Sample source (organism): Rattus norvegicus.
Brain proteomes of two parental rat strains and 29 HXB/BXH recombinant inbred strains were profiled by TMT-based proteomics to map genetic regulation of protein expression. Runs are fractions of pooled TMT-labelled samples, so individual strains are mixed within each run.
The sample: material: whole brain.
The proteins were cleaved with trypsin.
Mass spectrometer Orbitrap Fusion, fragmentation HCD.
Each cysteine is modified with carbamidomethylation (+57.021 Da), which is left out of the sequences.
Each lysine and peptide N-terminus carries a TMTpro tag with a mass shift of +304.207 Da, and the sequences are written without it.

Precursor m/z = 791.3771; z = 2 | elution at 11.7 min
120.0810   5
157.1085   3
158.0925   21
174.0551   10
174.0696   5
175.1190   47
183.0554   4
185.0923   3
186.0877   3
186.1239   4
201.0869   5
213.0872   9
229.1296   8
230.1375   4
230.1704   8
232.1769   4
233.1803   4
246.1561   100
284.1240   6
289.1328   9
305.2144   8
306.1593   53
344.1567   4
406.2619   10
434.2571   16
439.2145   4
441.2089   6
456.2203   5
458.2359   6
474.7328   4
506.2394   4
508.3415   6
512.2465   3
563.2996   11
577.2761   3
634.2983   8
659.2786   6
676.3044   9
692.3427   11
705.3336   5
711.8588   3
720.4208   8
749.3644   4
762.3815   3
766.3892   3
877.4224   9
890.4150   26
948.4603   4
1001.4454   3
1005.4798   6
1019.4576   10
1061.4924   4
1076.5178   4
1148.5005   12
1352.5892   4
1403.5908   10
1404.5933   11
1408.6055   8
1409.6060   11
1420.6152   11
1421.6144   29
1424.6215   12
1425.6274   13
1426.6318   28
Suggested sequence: EEEGQAGAAEMR [very strong]
Modifications: only the fixed ones | Calculated mass: 1580.7425 Da | Error: -1.8 ppm | Bond coverage: 10 of 11 | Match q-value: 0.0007 | Species: Rattus norvegicus | Neutral mass: 1580.740 Da | Residues the ladder does not order: A9-E10
Fragment ions: 306.1593 is y2 | 175.1190 is y1 | 890.4150 is y9 | 158.0925 is y1-NH3 | 434.2571 is b1 | 1148.5005 is y11 | 563.2996 is b2 | 692.3427 is b3 | 406.2619 is a1 | 1019.4576 is y10 | 877.4224 is b5 | 289.1328 is y2-NH3 | 634.2983 is y6 | 305.2144 is whole tag | 1005.4798 is b7 | 705.3336 is y7 | 201.0869 is int AE | 948.4603 is b6 | 1076.5178 is b8 | 749.3644 is b4 | 506.2394 is y4 | 157.1085 is y1-H2O | 1001.4454 is y10-H2O | 577.2761 is y5 | 186.0877 is int GQ